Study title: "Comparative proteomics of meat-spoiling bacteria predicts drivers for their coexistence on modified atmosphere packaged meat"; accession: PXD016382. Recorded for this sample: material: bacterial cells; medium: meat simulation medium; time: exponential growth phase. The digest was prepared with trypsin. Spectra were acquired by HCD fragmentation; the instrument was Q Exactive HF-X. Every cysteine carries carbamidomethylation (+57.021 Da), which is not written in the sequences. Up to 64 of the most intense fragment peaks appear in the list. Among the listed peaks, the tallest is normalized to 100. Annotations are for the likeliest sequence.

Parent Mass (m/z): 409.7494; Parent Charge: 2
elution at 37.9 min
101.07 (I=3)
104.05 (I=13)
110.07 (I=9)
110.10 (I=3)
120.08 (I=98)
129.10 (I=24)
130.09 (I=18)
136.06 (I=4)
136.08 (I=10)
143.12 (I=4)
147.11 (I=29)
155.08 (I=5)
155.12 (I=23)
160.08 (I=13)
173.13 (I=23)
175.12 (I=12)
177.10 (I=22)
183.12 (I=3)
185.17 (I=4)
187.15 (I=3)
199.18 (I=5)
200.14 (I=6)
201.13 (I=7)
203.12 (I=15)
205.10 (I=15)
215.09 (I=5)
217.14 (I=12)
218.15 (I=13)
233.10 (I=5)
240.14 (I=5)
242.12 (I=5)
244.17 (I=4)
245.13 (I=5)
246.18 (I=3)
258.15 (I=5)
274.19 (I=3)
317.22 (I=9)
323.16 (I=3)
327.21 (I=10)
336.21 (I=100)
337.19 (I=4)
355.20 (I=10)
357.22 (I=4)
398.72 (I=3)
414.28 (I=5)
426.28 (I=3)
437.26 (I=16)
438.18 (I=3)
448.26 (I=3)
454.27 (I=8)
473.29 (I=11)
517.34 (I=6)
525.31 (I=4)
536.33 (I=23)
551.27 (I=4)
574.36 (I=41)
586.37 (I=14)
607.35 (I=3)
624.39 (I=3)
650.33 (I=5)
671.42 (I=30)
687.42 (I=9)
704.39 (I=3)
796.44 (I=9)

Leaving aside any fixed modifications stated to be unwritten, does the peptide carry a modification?
The answer is no.

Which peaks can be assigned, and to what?
120.08 -> immonium F | 129.10 -> y1-18 | 130.09 -> y1-17 | 147.11 -> y1 | 155.08 -> int. PG | 200.14 -> y2-18 | 201.13 -> y2-17 | 217.14 -> a2 | 218.15 -> y2 | 240.14 -> int. GSI-18 | 242.12 -> int. PGS | 245.13 -> b2 | 258.15 -> int. GSI | 317.22 -> y3 | 327.21 -> y7-18^2+ | 336.21 -> y7^2+ | 355.20 -> int. PGSI | 357.22 -> int. GSIV | 454.27 -> int. PGSIV | 517.34 -> y5 | 525.31 -> int. PGSIVA | 574.36 -> y6 | 671.42 -> y7

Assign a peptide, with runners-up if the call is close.
#1 FPGSIVAK [99%]

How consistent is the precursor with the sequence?
Calculation gives m/z 409.7422, hence an error of +17.6 ppm.

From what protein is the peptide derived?
TIGR00266 family protein (CKN69_09070, A0A2R8A3H2, Carnobacterium divergens), residues 79 to 86 (not unique: other genes encoding it, 3).